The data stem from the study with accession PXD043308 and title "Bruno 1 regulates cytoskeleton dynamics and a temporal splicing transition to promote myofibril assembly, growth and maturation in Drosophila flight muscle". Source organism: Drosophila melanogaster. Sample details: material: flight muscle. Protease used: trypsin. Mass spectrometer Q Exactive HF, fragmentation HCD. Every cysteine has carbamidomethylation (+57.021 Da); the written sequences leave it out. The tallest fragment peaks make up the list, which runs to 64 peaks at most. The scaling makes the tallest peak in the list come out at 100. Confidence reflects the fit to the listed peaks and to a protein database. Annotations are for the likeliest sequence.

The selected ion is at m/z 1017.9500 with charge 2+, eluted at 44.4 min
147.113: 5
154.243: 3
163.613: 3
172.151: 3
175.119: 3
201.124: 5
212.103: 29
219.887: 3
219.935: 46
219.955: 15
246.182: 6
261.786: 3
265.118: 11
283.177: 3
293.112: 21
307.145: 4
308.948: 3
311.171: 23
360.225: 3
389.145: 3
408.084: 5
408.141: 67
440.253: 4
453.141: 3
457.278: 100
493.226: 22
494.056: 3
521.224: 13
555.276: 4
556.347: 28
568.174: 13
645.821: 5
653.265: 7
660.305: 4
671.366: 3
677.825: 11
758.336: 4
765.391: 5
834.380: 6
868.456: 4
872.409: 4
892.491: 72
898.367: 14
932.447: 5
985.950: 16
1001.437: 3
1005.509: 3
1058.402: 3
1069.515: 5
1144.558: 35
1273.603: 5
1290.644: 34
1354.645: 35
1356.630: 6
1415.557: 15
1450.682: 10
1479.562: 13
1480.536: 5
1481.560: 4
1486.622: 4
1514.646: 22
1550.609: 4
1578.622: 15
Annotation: 457.278 -> y4, 408.141 -> b3, 1354.645 -> y12, 1290.644 -> y12-CH4SO, 212.103 -> int PN, 556.347 -> y5, 311.171 -> int VPN, 493.226 -> a4, 293.112 -> b2, 985.950 -> parent-CH4SO++, 1578.622 -> b13, 1415.557 -> b12-CH4SO, 521.224 -> b4, 1479.562 -> b12, 677.825 -> y12++, 265.118 -> a2, 1450.682 -> y13-CH4SO, 246.182 -> y2, 1069.515 -> y9, 147.113 -> y1, 932.447 -> y8, 868.456 -> y8-CH4SO, 440.253 -> y4-NH3, 1005.509 -> y9-CH4SO, 671.366 -> y6, 360.225 -> y3
Plausible peptides: {"YEDICPSTHNM[+15.9949]DVPNVK": 0.99}
Modifications: oxidation on M11
Elemental formula: C85H131N23O31S2
Theoretical neutral mass: 2033.8823 Da
Explained intensity: 60%
Bonds covered: 12 of 16
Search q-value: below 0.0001
Source protein: Eukaryotic translation initiation factor 5A (eEF5, Q9GU68)
Protein positions: 70-86
Precursor neutral mass: 2033.885 Da
Residues whose order the peaks leave open: Y1-E2, P6-T8, N10-M11